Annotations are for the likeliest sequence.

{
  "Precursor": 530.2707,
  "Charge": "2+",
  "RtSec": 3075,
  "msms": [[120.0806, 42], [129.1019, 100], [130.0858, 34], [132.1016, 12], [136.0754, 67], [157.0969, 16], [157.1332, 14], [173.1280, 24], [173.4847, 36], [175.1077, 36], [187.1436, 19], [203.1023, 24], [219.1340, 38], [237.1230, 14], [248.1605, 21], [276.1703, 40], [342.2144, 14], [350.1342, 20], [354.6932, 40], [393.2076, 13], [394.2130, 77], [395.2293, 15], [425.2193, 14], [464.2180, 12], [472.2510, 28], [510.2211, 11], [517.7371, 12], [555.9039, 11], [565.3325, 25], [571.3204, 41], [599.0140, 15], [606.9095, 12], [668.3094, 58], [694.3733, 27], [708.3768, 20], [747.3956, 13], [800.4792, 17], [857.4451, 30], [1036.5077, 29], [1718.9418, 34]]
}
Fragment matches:
  120.0806 imm(F)
  136.0754 imm(Y)
  175.1077 a2
  203.1023 b2
  248.1605 y2
  350.1342 int(YEG)
  395.2293 y3
  565.3325 y5
  694.3733 y6
  857.4451 y7
Best match: TTYEGIFKT
ID confidence: very high
PTMs: none
Elemental formula: C49H74N10O16
Monoisotopic mass: 1058.5284 Da
Precursor mass error: -1.5 ppm
Share of listed intensity explained: 27%
Bonds covered: 5 of 8
From protein: Ataxin-2-like protein (ATXN2L, Q8WWM7)
Organism: Homo sapiens

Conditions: The sample is from Homo sapiens. Conditions of this sample: run type: fraction series; strain: SK-N-MC expressing HLA-A*02:01; material: cells; health: Ewing sarcoma; treatment: untreated; extract: HLA class I peptides (bb7.2 immunoprecipitation); fraction: 9. The analysis was done without digesting the sample with a protease. The measurements were made on Orbitrap Fusion.